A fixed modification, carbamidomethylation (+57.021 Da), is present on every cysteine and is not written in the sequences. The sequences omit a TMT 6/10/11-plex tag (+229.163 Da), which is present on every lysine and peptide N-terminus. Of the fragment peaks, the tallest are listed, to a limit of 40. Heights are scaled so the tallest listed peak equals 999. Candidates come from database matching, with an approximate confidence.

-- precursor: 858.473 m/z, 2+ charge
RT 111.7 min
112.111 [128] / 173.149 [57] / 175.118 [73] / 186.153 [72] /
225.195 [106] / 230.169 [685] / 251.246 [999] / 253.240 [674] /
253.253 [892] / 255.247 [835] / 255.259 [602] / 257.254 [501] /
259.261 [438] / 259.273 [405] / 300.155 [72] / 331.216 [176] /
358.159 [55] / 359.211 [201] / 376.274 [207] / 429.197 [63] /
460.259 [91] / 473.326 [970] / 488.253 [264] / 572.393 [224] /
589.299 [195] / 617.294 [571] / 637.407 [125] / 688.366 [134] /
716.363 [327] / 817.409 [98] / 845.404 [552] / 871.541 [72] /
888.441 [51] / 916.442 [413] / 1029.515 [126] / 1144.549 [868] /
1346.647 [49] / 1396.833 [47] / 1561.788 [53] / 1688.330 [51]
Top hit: EEEVEAIDVPK
Estimated probability: 99%
Species: Mytilus galloprovincialis
Measured neutral mass: 1714.931 Da
Order not fixed by the main ion series: none
Labelled peaks: 473.326 y2 | 1144.549 b8 | 230.169 intact tag | 617.294 b3 | 845.404 b5 | 916.442 b6 | 716.363 b4 | 488.253 b2 | 572.393 y3 | 376.274 y1 | 359.211 b1 | 589.299 a3 | 331.216 a1 | 688.366 a4 | 1029.515 b7 | 817.409 a5 | 460.259 a2 | 300.155 internal-VEA | 871.541 y6 | 429.197 internal-EVEA | 358.159 internal-EEV | 888.441 a6

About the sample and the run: Material from Mytilus galloprovincialis was analysed. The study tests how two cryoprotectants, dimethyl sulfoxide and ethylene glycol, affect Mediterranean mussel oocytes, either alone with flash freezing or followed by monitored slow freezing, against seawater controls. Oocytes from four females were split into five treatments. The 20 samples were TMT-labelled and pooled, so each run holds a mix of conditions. Conditions of this sample: material: oocytes; multiplexed conditions: seawater control, DMSO 1.5 M, ethylene glycol 1.5 M, each cryoprotectant with flash freezing or monitored slow freezing; fraction: 1. Protein digestion was performed with trypsin. The instrument used was LTQ Orbitrap Elite.